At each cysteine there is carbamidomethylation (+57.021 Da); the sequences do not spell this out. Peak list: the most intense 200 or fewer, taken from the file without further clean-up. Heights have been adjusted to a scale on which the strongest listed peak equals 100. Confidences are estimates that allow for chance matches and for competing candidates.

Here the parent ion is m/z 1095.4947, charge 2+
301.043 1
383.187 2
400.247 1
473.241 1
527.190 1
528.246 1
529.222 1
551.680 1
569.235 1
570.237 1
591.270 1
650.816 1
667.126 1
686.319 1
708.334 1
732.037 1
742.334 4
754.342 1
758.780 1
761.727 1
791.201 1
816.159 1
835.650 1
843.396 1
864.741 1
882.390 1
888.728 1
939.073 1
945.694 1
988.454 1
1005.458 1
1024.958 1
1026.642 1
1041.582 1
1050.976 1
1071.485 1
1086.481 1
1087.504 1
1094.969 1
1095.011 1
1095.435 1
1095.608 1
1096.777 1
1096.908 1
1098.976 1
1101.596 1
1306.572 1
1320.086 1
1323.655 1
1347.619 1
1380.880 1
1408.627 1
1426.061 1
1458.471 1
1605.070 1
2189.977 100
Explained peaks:
- 473.24: y3 +YYK
- 742.33: y6 +GPD
- 843.40: y7 +T
- 1071.49: y9 +LD
- 591.27: b6
- 754.34: b7 +Y
- 1005.46: b9 +NH
- 1347.62: b12 +NLD
- 1050.98: y18-H2O^2
- 1086.48: precursor-H2O^2
- 2189.98: precursor
Rank 1: AAGLDYYNHNLDTGPDYYK
Estimated confidence: toss-up
Runners-up: none in contention

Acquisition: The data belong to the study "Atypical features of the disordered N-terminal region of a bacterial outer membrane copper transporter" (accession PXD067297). Sample: Caulobacter vibrioides NA1000. Sample conditions: strain: NA1000; medium: PYE. Proteins were subjected to digestion with trypsin. Instrument | timsTOF Pro.